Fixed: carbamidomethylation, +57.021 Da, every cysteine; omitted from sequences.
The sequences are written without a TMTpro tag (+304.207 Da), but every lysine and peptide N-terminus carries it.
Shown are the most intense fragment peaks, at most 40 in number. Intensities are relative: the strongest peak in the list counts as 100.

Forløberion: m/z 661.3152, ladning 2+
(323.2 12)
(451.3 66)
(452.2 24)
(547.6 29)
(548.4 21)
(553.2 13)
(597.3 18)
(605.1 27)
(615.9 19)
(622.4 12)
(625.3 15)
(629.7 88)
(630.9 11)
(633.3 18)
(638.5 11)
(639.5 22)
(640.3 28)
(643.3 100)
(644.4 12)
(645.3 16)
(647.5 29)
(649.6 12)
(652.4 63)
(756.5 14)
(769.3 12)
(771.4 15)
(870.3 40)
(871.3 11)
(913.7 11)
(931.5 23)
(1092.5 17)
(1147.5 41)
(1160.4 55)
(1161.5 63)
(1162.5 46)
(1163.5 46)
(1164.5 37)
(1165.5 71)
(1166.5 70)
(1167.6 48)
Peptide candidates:
1. FTSMCSER [99%]
Modified residues: only the fixed ones
Calculated mass: 1320.6127 Da
Matched intensity: 22%
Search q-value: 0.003
Observed mass: 1320.616 Da
Peak labels:
(323.2 12) (?)
(451.3 66) (?)
(452.2 24) (b(1))
(547.6 29) (?)
(548.4 21) (?)
(553.2 13) (b(2))
(597.3 18) (?)
(605.1 27) (?)
(615.9 19) (?)
(622.4 12) (b(3)-H2O)
(625.3 15) (?)
(629.7 88) (?)
(630.9 11) (?)
(633.3 18) (?)
(638.5 11) (?)
(639.5 22) (?)
(640.3 28) (b(3))
(643.3 100) (?)
(644.4 12) (?)
(645.3 16) (?)
(647.5 29) (?)
(649.6 12) (?)
(652.4 63) (precursor-H2O++)
(756.5 14) (?)
(769.3 12) (y(6))
(771.4 15) (b(4))
(870.3 40) (y(7))
(871.3 11) (y(7) 13C)
(913.7 11) (?)
(931.5 23) (b(5))
(1092.5 17) (?)
(1147.5 41) (b(7))
(1160.4 55) (?)
(1161.5 63) (?)
(1162.5 46) (?)
(1163.5 46) (?)
(1164.5 37) (?)
(1165.5 71) (?)
(1166.5 70) (?)
(1167.6 48) (?)

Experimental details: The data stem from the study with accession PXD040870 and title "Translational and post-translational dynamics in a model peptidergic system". Sample from Rattus norvegicus. Proteome and phosphoproteome of rat supraoptic nucleus (neuronal cell bodies) and neurointermediate lobe (axonal terminals) were compared between control rats and rats water-deprived for 48 hours. Samples were TMTpro 16-plex labelled, pooled and fractionated by high pH reversed-phase chromatography before LC-MS/MS. The sample: strain: Sprague Dawley; material: supraoptic nucleus (neuronal cell bodies); group: treatments mixed within TMT plex: control and 48 h water deprivation; fraction: 12. Proteolysis: trypsin. The instrument was Orbitrap Fusion Lumos, and the fragmentation method was CID. MS2 resolution: low (0.5 m/z tolerance).